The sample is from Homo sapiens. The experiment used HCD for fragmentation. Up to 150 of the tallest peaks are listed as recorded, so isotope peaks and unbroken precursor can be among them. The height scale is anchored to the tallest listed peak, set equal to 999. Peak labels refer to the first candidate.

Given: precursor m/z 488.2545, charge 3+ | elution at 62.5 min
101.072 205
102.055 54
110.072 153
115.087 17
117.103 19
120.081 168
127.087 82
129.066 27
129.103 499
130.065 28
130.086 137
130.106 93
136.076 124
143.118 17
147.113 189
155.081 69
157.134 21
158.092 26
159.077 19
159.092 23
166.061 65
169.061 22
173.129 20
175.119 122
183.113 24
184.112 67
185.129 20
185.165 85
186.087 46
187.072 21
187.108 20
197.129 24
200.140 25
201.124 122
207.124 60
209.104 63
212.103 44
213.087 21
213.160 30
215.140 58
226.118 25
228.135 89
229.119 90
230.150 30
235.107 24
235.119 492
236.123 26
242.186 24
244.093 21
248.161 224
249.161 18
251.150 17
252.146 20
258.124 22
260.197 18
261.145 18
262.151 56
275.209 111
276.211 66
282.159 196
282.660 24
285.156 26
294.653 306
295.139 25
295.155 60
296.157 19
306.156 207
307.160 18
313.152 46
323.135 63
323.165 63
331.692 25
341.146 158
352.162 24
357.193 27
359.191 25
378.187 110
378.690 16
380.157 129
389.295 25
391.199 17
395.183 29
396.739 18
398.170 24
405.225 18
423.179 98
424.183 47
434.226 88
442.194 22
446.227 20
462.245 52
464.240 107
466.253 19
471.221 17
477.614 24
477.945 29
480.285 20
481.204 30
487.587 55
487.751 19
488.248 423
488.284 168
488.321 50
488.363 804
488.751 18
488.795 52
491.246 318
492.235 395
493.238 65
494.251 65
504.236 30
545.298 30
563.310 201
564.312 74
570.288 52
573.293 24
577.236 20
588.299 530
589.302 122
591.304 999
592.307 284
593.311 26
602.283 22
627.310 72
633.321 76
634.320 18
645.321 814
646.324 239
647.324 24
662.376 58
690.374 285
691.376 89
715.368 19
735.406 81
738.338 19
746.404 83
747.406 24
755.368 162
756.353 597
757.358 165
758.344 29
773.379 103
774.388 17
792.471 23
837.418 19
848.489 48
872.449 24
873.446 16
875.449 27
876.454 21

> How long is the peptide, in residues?
14 amino acid residues.

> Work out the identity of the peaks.
101.07,Q immonium
102.06,E immonium
110.07,H immonium
127.09,int(GP-CO)
129.10,y1-H2O
130.09,y1-NH3
130.11,y1-H2O iso1
147.11,y1
155.08,int(GP)
158.09,int(QG-CO)
159.08,int(GE-CO)
159.09,W immonium
169.06,int(GE-H2O)
186.09,int(QG)
187.07,int(GE)
200.14,int(VQ-CO)
207.12,a2
209.10,y4-NH3++
212.10,int(GPG)
228.14,int(VQ)
230.15,y2-H2O
235.12,b2
236.12,b2 iso1
244.09,int(GGE)
248.16,y2
258.12,int(AW)
285.16,int(VQG)
294.65,y6++
295.16,y6++ iso1
306.16,b3
307.16,b3 iso1
323.17,y7++
341.15,int(PGGE)
357.19,int(AWV)
359.19,y3-H2O
378.19,y8-H2O++
378.69,y8-H2O++ iso1
395.18,int(HAW)
434.23,y4
442.19,int(PGGET)
464.24,a4
491.25,y5
492.24,b4
493.24,b4 iso1
494.25,int(HAWV)
563.31,a5
564.31,a5 iso1
570.29,y6-H2O
573.29,b5-H2O
588.30,y6
589.30,y6 iso1
591.30,b5
592.31,b5 iso1
593.31,b5 iso2
627.31,y7-H2O
645.32,y7
646.32,y7 iso1
647.32,y7 iso2
662.38,a6
690.37,b6
691.38,b6 iso1
755.37,y8-H2O
756.35,y8-NH3
757.36,y8-NH3 iso1
773.38,y8
774.39,y8 iso1
872.45,y9
873.45,y9 iso1
875.45,b8
876.45,b8 iso1

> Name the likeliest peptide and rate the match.
PHAWVVQGPGGETK, 99%